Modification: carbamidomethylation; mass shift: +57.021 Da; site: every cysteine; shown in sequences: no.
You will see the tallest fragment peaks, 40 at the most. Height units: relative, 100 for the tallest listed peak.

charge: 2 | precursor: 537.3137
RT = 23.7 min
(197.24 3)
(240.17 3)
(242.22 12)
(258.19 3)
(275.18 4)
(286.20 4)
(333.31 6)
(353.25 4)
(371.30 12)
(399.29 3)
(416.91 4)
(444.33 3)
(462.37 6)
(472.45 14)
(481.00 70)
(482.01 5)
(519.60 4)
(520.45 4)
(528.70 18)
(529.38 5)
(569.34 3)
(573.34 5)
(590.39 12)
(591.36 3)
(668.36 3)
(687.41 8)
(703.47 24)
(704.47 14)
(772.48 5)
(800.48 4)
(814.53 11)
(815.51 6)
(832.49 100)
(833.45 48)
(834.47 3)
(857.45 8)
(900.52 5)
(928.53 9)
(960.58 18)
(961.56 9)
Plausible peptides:
1. IKEIQESVK - 99%
Chemical formula: C47H84N12O16
Intensity explained: 79%
Bonds covered: 6 of 8
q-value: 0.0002
Fragment ions:
832.49: y7
481.00: y8^2
833.45: y7+i
703.47: y6
960.58: y8
528.70: precursor-H2O^2
704.47: y6+i
590.39: y5
242.22: b2
371.30: b3
814.53: y7-H2O
961.56: y8+i
333.31: y3
462.37: y4
573.34: y5-NH3
416.91: y7^2
353.25: b3-H2O
800.48: a7
444.33: y4-H2O
591.36: y5+i

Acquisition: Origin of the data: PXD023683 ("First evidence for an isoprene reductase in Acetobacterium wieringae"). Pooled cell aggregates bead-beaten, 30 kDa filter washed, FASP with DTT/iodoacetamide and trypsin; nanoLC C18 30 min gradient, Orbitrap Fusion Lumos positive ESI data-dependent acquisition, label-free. Recorded for this sample: organism: enrichment culture (Acetobacterium wieringae and Comamonas sp.); material: cells; medium: H2/bicarbonate minimal medium; treatment: isoprene; time: 10 days. Proteins were cut into peptides with trypsin. Instrument: Orbitrap Fusion Lumos (fragmentation by HCD). Fragment m/z values are accurate only to about 0.5.